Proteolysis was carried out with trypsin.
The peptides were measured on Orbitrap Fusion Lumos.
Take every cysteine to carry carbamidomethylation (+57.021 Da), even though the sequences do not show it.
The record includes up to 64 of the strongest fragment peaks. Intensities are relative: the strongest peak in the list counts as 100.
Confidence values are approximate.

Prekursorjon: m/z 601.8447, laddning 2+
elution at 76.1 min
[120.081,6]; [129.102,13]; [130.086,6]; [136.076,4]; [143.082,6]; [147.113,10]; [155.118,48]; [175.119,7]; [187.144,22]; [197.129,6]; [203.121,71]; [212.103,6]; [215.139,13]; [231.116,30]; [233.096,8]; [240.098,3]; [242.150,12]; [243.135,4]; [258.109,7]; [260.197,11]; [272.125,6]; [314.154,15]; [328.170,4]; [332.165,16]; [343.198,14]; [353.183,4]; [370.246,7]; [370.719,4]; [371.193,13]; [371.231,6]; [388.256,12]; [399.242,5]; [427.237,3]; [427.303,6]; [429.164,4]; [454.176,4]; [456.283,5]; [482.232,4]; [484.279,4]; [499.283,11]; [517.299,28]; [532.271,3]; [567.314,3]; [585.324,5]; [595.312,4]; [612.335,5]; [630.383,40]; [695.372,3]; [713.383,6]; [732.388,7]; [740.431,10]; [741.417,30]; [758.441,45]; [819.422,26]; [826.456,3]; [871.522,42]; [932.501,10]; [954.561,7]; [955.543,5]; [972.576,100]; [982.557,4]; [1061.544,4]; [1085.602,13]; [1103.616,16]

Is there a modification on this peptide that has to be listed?
None to report.

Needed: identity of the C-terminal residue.
K (lysine).

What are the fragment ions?
972.58 (y8), 203.12 (a2), 758.44 (y6), 871.52 (y7), 630.38 (y5), 741.42 (y6-NH3), 231.12 (b2), 517.30 (y4), 187.14 (internal TL-CO), 1103.62 (y9), 332.17 (b3), 314.15 (b3-H2O), 343.20 (internal TLQ), 371.19 (internal QIE), 215.14 (internal TL), 129.10 (y1-H2O), 1085.60 (y9-H2O), 388.26 (y3), 242.15 (internal LQ), 499.28 (y4-H2O), 260.20 (y2), 740.43 (y6-H2O), 147.11 (y1), 233.10 (internal MT), 954.56 (y8-H2O), 370.25 (y3-H2O), 258.11 (internal EQ), 197.13 (internal TL-H2O), 371.23 (y3-NH3), 130.09 (y1-NH3), 456.28 (internal TLQI), 955.54 (y8-NH3), 484.28 (internal LQIE), 243.14 (internal IE), 370.72 (y6-H2O²⁺), 353.18 (internal QIE-H2O), 240.10 (internal EQ-H2O), 427.24 (b4-H2O)

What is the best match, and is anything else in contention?
VMTLQIEQLK - 99%
Looks chimeric with: AAEISSILEDR [z=2] - 143.08 (b2), 175.12 (y1), 272.13 (b3), 532.27 (y4), 732.39 (y6), 819.42 (y7), 932.50 (y8), 1061.54 (y9)